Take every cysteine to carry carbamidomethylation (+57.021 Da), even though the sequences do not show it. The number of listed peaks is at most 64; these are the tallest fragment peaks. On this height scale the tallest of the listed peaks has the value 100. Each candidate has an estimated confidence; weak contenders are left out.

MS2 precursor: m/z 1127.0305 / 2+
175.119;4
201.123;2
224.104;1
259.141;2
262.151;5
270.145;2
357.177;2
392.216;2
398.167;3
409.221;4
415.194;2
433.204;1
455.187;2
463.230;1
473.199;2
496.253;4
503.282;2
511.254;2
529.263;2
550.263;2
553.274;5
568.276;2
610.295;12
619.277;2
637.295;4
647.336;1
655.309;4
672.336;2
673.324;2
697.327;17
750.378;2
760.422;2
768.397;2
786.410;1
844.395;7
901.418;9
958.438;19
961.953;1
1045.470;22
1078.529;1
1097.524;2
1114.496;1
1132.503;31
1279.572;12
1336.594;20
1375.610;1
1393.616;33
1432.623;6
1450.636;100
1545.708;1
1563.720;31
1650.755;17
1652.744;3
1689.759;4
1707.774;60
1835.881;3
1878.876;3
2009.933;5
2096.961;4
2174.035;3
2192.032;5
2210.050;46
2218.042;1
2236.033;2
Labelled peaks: no ion series assigned
Candidate sequences: not identified
Neutral mass: 2252.046 Da

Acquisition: The sample under study is from Enterobacter cloacae. The sample: strain: ATCC 23355; material: cell lysate; extract: streptavidin enrichment of click-labelled proteins. Enzymatic digestion was performed using trypsin. Which instrument? Q Exactive Plus. Charge deconvolution was applied to those fragments whose charge was readable.